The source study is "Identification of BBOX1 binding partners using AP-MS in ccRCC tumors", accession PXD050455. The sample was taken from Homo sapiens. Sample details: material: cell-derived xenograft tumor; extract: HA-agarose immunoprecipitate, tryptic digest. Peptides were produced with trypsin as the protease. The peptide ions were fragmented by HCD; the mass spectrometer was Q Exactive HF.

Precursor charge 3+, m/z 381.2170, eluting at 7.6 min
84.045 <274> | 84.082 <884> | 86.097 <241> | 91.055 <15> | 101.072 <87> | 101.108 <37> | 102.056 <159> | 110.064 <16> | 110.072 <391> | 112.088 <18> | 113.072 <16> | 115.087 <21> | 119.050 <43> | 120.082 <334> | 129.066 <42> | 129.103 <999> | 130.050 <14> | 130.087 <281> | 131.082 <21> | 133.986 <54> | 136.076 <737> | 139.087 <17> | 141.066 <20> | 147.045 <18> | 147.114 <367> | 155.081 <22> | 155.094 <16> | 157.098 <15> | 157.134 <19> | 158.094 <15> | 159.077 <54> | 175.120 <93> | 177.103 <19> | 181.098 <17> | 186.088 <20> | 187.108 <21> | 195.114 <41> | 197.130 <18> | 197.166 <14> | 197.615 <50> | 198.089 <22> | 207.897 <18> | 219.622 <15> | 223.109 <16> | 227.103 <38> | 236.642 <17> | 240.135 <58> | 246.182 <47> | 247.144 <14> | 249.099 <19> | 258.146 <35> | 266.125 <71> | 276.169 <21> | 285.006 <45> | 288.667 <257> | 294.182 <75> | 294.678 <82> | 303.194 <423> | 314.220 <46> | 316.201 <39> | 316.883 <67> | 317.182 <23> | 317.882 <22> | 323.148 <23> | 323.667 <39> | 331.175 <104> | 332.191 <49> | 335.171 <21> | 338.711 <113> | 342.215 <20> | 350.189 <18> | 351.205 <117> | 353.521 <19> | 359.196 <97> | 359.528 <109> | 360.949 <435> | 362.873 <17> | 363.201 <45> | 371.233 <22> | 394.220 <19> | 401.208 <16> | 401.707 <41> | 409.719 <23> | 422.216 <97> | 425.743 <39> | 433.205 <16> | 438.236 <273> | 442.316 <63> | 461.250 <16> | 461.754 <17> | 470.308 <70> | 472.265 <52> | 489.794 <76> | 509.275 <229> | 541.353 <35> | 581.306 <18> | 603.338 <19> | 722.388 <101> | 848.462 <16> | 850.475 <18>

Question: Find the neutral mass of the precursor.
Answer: The value is 1140.629 Da, the product of (m/z − 1.00728) and 3.

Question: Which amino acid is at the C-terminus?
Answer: K, lysine.

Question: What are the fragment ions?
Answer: y1 +K = 147.114 | y2 +F = 294.182 | y3 +G = 351.205 | y4 +S = 438.236 | y4++ = 219.622 | y5 +A = 509.275 | y8 +GGV = 722.388 | y9 +K = 850.475 | y9++ = 425.743 | y10++ +K = 489.794 | b9 = 848.462 | y1-H2O = 129.103 | y1-NH3 = 130.087 | int VAS-H2O = 240.135 | int VAS = 258.146 | int KKG = 314.220 | int KGGV = 342.215 | imm(K-NH3) = 84.082 | imm(K) = 101.108 | imm(F) = 120.082 | imm(Y) = 136.076

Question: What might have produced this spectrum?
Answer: YKKGGVASGFK, probability 99%

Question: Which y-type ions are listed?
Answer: y1, y2, y3, y4, y5, y8, y9 and y10.

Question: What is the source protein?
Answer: Gelsolin (GSN, P06396), residues 167 to 177; number of other genes with the same peptide: 1.

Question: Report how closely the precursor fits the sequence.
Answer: Against the calculated m/z of 381.2170, the error is 0.0 ppm.